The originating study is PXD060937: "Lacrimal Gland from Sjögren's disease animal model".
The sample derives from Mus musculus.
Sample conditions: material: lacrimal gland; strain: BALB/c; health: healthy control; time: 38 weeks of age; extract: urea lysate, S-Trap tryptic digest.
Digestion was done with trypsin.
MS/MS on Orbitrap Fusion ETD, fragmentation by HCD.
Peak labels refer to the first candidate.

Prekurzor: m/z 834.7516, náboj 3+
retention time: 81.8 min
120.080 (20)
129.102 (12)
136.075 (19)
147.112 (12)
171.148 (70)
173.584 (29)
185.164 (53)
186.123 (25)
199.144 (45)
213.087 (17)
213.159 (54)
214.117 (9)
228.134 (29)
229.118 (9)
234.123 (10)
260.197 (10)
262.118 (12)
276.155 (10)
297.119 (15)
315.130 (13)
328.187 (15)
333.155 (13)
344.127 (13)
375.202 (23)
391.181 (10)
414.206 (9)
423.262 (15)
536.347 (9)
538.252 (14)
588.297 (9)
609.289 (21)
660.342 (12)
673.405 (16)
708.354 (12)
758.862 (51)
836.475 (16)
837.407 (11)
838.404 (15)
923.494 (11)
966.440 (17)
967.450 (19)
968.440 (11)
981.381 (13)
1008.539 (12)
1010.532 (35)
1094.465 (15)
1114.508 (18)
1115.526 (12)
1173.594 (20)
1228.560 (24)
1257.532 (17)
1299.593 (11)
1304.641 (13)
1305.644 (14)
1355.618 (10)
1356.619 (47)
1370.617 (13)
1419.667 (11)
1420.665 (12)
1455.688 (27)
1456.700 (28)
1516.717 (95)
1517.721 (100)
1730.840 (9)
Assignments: y1 +K 147.11 | y2 +L 260.20 | y3 +Y 423.26 | y4 +L 536.35 | y5 +H 673.41 | y6 +Y 836.48 | y7 +S 923.49 | y8 +S 1010.53 | y9 +Y 1173.59 | y10 +M 1304.64 | y11 +D 1419.67 | y12 +P 1516.72 | y12^2 758.86 | b2 +VV 199.14 | b3 +E 328.19 | b6 +ANF 660.34 | y1-H2O 129.10 | a2 171.15 | int. EAN-H2O 297.12 | int. EAN 315.13 | int. ANF 333.16 | int. PDM 344.13 | int. NFL 375.20 | imm(F) 120.08 | imm(Y) 136.08 | y10 iso1 1305.64 | y11 iso1 1420.67 | y12 iso1 1517.72
Potential peptides:
  VVEANFLNVPDMYSSYHLYLK (secure)
Formula: C117H172N26O33S; Calculated monoisotopic mass: 2501.2301 Da; Intensity explained: 52%; Bonds covered: 15 of 20; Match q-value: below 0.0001; Protein's organism: Mus musculus; Residues the ladder does not order: A4-F6, L7-V9
Likely also present: VLVGANFEEVAFDEK [z=2] - b2 213.16 | y2 276.16 | y3 391.18 | y4 538.25 | y5 609.29 | y6 708.35 | y8 966.44 | y12 1355.62